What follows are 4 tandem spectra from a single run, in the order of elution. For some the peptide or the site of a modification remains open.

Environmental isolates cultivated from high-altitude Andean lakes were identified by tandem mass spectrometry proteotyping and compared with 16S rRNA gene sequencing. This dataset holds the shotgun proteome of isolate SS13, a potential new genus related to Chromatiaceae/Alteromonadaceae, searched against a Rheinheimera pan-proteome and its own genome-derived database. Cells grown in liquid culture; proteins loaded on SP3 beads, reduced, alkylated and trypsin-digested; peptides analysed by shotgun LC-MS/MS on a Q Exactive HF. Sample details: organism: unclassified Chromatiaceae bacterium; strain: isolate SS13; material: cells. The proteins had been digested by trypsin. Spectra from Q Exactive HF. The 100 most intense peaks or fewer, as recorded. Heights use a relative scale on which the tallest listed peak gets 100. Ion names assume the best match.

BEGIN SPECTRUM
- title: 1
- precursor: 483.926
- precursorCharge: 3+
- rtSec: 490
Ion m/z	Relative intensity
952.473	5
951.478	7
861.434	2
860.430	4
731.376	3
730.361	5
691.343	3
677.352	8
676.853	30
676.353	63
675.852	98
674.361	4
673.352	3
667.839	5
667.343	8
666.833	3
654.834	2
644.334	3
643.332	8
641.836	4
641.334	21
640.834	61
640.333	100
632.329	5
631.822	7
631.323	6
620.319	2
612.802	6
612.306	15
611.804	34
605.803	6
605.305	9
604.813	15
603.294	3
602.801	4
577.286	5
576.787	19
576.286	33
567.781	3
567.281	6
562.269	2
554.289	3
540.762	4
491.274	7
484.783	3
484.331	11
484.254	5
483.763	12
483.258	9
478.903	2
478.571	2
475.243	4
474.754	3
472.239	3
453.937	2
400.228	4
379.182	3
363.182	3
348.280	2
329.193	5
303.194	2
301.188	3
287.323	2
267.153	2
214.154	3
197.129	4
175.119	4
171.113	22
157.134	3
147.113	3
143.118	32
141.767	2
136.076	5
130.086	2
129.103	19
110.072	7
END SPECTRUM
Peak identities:
mz,ion
129.103,y1-H2O
130.086,y1-NH3
136.076,imm(Y)
143.118,a2
147.113,y1
171.113,b2
214.154,a3
329.193,internal ATR
400.228,internal AATR
491.274,y4
554.289,y9++
603.294,y5-NH3
604.813,y10++
620.319,y5
631.323,y11-H2O++
631.822,y11-NH3++
632.329,y11-NH3++ M+1
640.333,y11++
640.834,y11++ M+1
641.334,y11++ M+2
641.836,y11++ M+3
643.332,b12-H2O++
667.343,y12-NH3++
667.839,y12-NH3++ M+1
673.352,y6-H2O
675.852,y12++
676.353,y12++ M+1
676.853,y12++ M+2
677.352,y12++ M+3
951.478,y8
952.473,y8 M+1
Interpretation: VAATRPYAEGMRK 99%
Bond coverage: 8 of 12

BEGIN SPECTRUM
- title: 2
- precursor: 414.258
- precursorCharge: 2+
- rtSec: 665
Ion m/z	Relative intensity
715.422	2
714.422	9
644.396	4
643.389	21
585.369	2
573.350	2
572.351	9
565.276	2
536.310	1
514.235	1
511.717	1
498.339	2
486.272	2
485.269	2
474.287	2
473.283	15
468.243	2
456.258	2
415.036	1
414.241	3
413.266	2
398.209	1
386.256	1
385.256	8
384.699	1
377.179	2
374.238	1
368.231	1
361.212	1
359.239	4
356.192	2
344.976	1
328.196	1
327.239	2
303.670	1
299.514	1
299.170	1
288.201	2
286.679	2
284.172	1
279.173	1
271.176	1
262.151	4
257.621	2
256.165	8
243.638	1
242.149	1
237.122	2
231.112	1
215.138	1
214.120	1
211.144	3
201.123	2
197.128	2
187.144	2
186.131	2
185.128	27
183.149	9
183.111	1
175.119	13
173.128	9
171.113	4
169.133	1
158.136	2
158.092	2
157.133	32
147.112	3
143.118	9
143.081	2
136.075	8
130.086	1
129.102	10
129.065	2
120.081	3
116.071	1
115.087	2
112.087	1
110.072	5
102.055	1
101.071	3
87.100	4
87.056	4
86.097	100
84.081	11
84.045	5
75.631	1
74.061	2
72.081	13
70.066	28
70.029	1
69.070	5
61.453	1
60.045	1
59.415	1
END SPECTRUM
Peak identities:
mz,ion
72.081,imm(V)
86.097,imm(L/I)
87.056,imm(N)
87.100,imm(L/I) M+1
112.087,imm(R-NH3)
115.087,internal AA-CO
143.081,internal AA
143.118,internal AV-CO
157.133,a2
158.092,y1-NH3
158.136,a2 M+1
171.113,internal AV
175.119,y1
185.128,b2
186.131,b2 M+1
214.120,internal VN
242.149,internal AAV
256.165,b3
271.176,y2-NH3
286.679,y5++
288.201,y2
299.170,internal NAI
356.192,internal AAVN
359.239,y3
456.258,y4-NH3
473.283,y4
474.287,y4 M+1
572.351,y5
573.350,y5 M+1
643.389,y6
644.396,y6 M+1
714.422,y7
715.422,y7 M+1
Interpretation: IAAVNAIR 50%; alternatively LAAVNAIR 50%
The I/L forms fit the peaks equally well.

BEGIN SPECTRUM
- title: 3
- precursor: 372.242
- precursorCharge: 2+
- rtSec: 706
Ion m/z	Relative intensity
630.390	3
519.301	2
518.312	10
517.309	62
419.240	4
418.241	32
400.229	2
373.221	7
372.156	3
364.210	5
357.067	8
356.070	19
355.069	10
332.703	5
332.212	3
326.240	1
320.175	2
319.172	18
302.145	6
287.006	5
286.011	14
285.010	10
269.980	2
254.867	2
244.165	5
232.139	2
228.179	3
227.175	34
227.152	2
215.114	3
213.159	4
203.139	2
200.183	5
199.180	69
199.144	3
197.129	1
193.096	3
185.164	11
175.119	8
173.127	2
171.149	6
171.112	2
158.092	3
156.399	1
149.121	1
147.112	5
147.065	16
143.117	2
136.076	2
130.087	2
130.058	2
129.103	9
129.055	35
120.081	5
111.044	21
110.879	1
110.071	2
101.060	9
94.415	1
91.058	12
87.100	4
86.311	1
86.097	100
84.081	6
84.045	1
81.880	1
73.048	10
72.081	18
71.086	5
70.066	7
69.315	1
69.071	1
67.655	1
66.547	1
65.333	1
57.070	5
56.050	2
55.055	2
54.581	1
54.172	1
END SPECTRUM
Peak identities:
mz,ion
72.081,imm(V)
86.097,imm(L/I)
87.100,imm(L/I) M+1
158.092,y1-NH3
171.149,internal VV-CO
175.119,y1
185.164,internal LV-CO
199.144,internal VV
199.180,a2
200.183,a2 M+1
213.159,internal LV
215.114,y2-NH3
227.175,b2
228.179,b2 M+1
232.139,y2
302.145,y3-NH3
319.172,y3
320.175,y3 M+1
326.240,b3
400.229,y4-H2O
418.241,y4
517.309,y5
518.312,y5 M+1
630.390,y6
Interpretation: LLVVSGR 95%
Bond coverage: 6 of 6

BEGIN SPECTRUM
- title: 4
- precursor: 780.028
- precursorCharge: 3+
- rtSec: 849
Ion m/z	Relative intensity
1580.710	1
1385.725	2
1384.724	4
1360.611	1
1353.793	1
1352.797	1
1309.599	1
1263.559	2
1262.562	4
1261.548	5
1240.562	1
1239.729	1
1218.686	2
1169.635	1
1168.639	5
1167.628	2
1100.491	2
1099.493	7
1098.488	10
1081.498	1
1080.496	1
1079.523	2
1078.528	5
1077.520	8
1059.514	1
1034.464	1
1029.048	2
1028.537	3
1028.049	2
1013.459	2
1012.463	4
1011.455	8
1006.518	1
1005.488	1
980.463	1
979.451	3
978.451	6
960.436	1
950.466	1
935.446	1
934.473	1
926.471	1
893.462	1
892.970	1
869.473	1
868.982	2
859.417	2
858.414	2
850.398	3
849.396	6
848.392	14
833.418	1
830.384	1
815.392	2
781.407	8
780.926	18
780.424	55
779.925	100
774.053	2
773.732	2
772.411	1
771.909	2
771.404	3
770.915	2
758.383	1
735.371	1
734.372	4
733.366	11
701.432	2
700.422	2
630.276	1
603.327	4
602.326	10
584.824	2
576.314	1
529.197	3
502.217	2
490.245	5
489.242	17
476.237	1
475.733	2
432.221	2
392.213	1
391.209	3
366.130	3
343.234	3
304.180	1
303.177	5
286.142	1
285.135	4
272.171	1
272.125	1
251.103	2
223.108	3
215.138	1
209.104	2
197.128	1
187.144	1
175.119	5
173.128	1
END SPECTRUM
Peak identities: no assignments
Interpretation: unknown